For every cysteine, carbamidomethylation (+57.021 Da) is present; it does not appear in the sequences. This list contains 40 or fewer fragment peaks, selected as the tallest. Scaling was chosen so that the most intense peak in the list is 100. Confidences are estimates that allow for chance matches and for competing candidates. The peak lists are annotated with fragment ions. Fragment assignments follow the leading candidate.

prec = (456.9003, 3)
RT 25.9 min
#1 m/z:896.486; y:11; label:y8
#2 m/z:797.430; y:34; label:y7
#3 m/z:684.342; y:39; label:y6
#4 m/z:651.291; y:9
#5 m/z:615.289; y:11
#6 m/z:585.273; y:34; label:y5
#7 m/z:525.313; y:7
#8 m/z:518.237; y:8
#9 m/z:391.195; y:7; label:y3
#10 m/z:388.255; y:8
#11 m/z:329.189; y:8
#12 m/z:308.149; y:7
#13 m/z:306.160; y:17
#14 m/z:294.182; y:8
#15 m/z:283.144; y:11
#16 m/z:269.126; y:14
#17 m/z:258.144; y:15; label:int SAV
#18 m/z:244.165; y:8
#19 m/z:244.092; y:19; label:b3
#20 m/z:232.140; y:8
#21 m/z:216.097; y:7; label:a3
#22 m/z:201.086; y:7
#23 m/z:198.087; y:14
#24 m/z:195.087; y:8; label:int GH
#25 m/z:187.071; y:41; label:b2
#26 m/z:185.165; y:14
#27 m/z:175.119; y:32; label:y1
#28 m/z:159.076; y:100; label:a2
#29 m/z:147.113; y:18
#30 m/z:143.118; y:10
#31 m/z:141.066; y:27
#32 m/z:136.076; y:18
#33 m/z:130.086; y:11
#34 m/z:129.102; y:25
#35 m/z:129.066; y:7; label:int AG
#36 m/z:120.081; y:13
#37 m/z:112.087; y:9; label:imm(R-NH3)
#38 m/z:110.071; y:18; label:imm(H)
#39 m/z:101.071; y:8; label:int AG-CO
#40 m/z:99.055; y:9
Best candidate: DAGASAVIVGHSER, probability 0.99
Mods: none
Monoisotopic mass: 1367.6793 Da
Cleavages seen: 8 of 13
Neutral mass: 1367.679 Da
Order not shown by the fragments: D1-A2, A4-A6, G10-H11, S12-E13

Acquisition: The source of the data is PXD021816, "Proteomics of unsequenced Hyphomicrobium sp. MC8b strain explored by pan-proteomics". Sampled organism(s): Hyphomicrobium sp. MC8b. Conditions of this sample: strain: MC8b; material: cells; medium: mineral minimal medium; time: exponential phase; genome: PRJEB40967. The proteins underwent trypsin digestion. Spectrometer: Q Exactive HF.